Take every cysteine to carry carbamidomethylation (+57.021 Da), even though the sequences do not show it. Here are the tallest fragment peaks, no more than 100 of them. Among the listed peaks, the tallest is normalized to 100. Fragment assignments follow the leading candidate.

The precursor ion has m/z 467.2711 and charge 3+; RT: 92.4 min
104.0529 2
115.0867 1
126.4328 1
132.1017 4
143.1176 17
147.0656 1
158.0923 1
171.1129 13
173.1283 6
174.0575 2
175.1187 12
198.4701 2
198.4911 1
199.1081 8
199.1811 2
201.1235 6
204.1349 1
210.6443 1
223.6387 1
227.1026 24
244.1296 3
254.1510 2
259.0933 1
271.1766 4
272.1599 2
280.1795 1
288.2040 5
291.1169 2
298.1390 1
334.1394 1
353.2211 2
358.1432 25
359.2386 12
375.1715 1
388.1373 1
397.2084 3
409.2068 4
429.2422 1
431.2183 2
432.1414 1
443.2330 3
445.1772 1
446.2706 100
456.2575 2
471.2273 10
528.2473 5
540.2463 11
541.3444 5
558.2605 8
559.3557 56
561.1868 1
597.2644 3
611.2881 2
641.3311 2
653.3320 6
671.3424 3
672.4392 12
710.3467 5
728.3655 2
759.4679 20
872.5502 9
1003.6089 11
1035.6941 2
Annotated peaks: 175.12 y1 +R | 288.20 y2 +L | 359.24 y3 +A | 446.27 y4 +S | 223.64 y4^2+ | 559.36 y5 +L | 280.18 y5^2+ | 672.44 y6 +L | 759.47 y7 +S | 872.55 y8 +L | 1003.61 y9 +M | 171.11 b2 +VA | 397.21 b4 +PE | 528.25 b5 +M | 641.33 b6 +L | 728.37 b7 +S | 158.09 y1-17 | 271.18 y2-17 | 429.24 y4-17 | 541.34 y5-18 | 710.35 b7-18 | 143.12 a2 | 173.13 int. LS-28 | 199.11 int. PE-28 | 201.12 int. LS | 227.10 int. PE | 254.15 int. LSA-18 | 272.16 int. LSA | 298.14 int. APE | 358.14 int. PEM | 471.23 int. PEML | 558.26 int. PEMLS | 671.34 int. PEMLSL | 104.05 immonium M
Interpretation: VAPEMLSLLSALR
Confidence: 99%
Modified residues: none
Formula: C62H110N16O18S
Monoisotopic mass: 1398.7905 Da
Precursor mass error: +0.7 ppm
Backbone bonds with an ion: 10 of 12
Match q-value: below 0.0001
Precursor neutral mass: 1398.791 Da
Specificity: one end was not made by the enzyme
Order not fixed by the main ion series: V1-A2, P3-E4

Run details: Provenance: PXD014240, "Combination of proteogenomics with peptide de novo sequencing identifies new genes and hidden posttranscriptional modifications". The sample under study is from Sordaria macrospora. Conditions of this sample: strain: R19027 (wild type); genotype: wild type; genome: PRJNA391581; material: mycelium; time: 7 days; medium: BMM liquid medium; method: trypsin digestion, pH 8. Protein digestion was performed with trypsin.